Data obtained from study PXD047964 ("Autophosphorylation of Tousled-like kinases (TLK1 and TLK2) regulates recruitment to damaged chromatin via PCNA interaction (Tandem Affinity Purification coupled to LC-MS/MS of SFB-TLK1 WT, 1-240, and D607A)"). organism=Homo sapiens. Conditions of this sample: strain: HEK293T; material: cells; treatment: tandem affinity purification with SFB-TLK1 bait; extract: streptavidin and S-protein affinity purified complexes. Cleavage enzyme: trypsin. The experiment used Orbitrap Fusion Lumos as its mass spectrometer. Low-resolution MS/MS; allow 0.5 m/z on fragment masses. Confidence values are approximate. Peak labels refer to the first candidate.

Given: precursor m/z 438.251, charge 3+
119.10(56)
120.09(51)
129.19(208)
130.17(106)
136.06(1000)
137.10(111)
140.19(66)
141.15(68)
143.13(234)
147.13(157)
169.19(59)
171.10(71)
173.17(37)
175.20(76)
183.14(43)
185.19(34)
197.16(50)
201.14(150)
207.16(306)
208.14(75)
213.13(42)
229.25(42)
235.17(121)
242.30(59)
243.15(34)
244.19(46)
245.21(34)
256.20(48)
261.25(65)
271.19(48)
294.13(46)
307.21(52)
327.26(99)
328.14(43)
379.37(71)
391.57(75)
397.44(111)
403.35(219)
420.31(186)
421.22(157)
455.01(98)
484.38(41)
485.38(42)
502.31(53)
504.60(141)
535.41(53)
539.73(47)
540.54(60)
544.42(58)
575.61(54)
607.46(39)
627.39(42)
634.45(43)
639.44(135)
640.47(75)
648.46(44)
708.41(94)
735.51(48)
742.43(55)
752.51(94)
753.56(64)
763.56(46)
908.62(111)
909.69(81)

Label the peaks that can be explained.
147.13,y1
244.19,y2
504.60,y9^2
235.17,b2
634.45,b6
535.41,b10^2
129.19,y1-H2O
207.16,a2
403.35,b4-H2O or y11-H2O^3

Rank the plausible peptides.
- SFADRGLPKPPK, probability 0.98

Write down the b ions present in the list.
b2, b6 and b10.

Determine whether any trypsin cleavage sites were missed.
n = 1; after R5.

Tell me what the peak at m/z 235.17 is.
Peak m/z 235.17 -> b2: the first 2 residues (SF), charge 1+.

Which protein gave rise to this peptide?
Olfactomedin-like protein 2A (OLFML2A, Q68BL7), residues 242 to 253.